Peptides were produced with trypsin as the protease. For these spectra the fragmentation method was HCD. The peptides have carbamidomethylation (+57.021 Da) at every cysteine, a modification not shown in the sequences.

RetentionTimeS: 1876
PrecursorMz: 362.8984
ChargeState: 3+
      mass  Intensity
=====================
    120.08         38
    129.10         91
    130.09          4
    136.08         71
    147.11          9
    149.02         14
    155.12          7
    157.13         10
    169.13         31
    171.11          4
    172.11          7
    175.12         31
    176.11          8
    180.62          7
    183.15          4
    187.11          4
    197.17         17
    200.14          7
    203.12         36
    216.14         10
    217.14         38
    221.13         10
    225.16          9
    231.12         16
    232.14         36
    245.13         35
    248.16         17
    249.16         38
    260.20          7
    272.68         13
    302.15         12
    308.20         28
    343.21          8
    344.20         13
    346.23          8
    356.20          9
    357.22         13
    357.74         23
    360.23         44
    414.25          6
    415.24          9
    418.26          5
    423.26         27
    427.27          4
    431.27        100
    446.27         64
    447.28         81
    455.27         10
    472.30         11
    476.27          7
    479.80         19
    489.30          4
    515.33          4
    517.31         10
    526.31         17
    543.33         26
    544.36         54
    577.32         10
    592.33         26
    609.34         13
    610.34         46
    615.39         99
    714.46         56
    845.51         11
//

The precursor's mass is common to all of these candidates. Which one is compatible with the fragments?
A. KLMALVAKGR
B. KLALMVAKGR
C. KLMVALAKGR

C, KLMVALAKGR.

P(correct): 99%
What each peak is:
y4 431.27
y6 615.39
y7 714.46
y5 544.36
y3 360.23
internal LM-CO 217.14
internal MV-CO 203.12
y2 232.14
internal LM 245.13
y1 175.12
y6 2+ 308.20
y8 2+ 423.26
b5 543.33
y7 2+ 357.74
y9 2+ 479.80
b5-NH3 526.31
internal MV 231.12
internal LMV 344.20
parent-NH3 3+ 357.22
y5 2+ 272.68
internal MVA 302.15
b4 472.30
y8 845.51
y4 2+ 216.14
b4-NH3 455.27
internal LMVA 415.24
b2-NH3 225.16
b3-NH3 356.20
y3-NH3 343.21
y3 2+ 180.62
y3-NH3 2+ 172.11
internal AK 200.14
y4-NH3 414.25
internal VA 171.11
a5 515.33